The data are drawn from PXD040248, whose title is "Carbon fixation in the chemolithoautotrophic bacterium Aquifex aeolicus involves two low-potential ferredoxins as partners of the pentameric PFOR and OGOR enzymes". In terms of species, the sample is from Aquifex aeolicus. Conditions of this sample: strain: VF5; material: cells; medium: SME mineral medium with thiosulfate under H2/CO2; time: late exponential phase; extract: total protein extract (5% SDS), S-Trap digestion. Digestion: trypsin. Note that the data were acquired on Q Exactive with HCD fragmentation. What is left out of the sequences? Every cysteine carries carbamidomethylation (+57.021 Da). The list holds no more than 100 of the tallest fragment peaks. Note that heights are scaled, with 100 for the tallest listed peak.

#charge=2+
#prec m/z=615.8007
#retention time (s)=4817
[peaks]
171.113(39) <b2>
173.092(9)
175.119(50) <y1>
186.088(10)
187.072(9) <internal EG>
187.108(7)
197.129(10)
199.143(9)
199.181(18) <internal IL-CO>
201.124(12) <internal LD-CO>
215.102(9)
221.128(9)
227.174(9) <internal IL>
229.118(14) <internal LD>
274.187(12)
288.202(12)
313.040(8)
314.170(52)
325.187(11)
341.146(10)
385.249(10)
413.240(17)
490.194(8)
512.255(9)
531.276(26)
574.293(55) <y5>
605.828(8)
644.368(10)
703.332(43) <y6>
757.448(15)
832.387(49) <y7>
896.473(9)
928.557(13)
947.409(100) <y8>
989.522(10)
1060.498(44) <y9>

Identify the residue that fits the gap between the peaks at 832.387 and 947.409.
Between the peaks lies a gap of 115.022, matching aspartate (D), for which the residue mass is 115.027.

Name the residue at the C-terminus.
Residue: arginine (R).

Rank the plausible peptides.
GILDEEGNIDR
Est. probability: 99%
Next best: n/a

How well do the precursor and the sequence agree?
Referenced to the computed m/z of 615.8017, the error is -1.6 ppm.